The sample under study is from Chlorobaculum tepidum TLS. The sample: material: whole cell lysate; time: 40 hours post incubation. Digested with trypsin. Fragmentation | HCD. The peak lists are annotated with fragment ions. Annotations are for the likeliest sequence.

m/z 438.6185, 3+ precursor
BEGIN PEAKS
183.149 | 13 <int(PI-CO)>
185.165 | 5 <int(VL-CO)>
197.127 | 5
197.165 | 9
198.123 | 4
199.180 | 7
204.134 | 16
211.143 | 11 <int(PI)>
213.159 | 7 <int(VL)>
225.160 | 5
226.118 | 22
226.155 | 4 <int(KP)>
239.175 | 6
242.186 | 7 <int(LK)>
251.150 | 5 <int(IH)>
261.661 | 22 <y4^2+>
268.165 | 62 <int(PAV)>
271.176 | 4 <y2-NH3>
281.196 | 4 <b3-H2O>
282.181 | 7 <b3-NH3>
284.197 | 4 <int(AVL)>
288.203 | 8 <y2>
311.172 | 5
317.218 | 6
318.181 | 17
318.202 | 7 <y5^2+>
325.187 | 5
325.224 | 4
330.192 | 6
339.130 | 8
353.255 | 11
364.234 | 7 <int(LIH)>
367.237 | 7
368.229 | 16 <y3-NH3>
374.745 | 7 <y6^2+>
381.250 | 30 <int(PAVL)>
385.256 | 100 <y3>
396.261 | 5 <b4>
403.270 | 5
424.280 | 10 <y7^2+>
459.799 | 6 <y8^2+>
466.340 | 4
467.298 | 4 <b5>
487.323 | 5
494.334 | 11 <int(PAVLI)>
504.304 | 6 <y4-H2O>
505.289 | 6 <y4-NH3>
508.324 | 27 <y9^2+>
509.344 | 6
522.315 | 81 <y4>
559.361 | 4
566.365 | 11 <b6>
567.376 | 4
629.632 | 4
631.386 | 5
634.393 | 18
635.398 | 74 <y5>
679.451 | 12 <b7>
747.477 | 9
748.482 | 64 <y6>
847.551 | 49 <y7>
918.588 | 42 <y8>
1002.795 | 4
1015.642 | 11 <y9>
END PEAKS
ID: GLKPAVLIHPIR (prob. 0.99)
Modified residues: none; Backbone bonds with an ion: 8 of 11; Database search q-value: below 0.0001; Source protein: Glutamate--tRNA ligase (gltX, Q9F724); Species: Chlorobaculum tepidum; Measured neutral mass: 1312.834 Da; Order not fixed by the main ion series: G1-K3, I11-R12